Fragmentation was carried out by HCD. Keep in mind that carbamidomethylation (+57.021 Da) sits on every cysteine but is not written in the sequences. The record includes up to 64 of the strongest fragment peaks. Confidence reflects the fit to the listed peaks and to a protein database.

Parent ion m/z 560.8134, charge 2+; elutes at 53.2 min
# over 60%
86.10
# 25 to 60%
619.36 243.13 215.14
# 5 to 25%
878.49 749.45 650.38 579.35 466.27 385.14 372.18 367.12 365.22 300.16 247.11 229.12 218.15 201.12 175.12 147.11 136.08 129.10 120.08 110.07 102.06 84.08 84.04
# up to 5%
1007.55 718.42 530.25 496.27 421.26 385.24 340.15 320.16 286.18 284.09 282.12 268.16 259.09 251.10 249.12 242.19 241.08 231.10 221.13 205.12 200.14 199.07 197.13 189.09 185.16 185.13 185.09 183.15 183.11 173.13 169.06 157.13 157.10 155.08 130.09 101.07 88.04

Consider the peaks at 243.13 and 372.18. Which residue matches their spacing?
Gap 129.05: glutamate (E), residue mass 129.04.

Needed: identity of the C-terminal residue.
K = lysine.

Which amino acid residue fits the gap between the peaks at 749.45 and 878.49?
A residue mass of 129.04, that of glutamate (E), matches the observed gap of 129.04.

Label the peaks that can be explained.
y1+ at 147.11, y2+ at 218.15, y3+ at 365.22, y4+ at 466.27, y5+ at 579.35, y6+ at 650.38, y7+ at 749.45, y8+ at 878.49, y9+ at 1007.55, b2+ at 243.13, b3+ at 372.18, y1-H2O+ at 129.10, y1-NH3+ at 130.09, y2-H2O+ at 200.14, y2-NH3+ at 201.12, a2+ at 215.14, AI-CO internal at 157.13, AI internal at 185.13, TF-CO internal at 221.13, EV internal at 229.12, EE-CO internal at 231.10, EE-H2O internal at 241.08, TF internal at 249.12, EE internal at 259.09, AIT-H2O internal at 268.16, AIT internal at 286.18, EVA internal at 300.16, TFA internal at 320.16, VAIT internal at 385.24, E-H2O immonium at 84.04, K-NH3 immonium at 84.08, L/I immonium at 86.10, E immonium at 102.06, F immonium at 120.08

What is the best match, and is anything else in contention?
  LEEVAITFAK	very strong, 99%

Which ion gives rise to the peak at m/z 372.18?
The peak at m/z 372.18 is b3+: the first 3 residues (LEE), charge 1+.

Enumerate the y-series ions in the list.
y1, y2, y3, y4, y5, y6, y7, y8 and y9.

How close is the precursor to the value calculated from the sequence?
Against the calculated m/z of 560.8161, the error is -4.8 ppm.